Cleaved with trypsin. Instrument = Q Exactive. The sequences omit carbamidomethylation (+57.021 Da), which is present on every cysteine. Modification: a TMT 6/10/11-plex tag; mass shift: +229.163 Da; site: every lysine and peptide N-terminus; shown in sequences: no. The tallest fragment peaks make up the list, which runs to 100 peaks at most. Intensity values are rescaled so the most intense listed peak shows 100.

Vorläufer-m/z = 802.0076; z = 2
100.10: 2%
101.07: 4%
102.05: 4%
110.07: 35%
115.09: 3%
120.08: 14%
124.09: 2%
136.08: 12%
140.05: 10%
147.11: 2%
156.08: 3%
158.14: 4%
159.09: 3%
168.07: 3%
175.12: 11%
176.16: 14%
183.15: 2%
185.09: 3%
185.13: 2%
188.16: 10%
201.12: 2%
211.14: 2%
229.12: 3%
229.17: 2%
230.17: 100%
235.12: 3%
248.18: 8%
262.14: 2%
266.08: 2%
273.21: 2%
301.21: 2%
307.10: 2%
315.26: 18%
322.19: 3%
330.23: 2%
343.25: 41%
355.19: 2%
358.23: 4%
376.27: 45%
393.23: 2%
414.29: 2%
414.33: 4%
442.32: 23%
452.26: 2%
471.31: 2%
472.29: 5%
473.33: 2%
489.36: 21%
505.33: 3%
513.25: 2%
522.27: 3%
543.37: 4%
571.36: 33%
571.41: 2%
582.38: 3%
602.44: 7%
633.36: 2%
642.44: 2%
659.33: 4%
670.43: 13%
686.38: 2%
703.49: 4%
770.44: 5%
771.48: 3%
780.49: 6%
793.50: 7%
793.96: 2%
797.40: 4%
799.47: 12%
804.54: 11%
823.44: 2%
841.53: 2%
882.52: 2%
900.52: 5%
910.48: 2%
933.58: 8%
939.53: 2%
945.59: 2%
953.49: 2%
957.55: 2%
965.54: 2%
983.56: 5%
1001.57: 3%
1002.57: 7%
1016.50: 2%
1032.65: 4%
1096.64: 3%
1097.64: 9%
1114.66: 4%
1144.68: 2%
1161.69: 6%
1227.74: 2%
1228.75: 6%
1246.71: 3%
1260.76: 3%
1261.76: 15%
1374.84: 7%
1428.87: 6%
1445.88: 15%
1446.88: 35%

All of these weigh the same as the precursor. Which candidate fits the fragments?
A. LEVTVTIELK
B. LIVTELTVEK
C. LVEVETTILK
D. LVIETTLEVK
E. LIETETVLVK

Answer: C, LVEVETTILK. Matches among the b and y ions: 10 for A, 4 for B, 18 for C, 6 for D and 4 for E.

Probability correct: 99%
Ion assignments:
  230.17 tag ion
  376.27 y1
  343.25 b1
  571.36 b3
  442.32 b2
  489.36 y2
  315.26 a1
  670.43 b4
  799.47 b5
  804.54 y5
  933.58 y6
  602.44 y3
  1161.69 y8
  983.56 b7-18
  900.52 b6
  1032.65 y7
  414.33 a2
  703.49 y4
  102.05 imm E
  543.37 a3
  1114.66 b8
  1260.76 y9
  771.48 a5
  1001.57 b7
  1096.64 b8-18
  1227.74 b9
  642.44 a4
  882.52 b6-18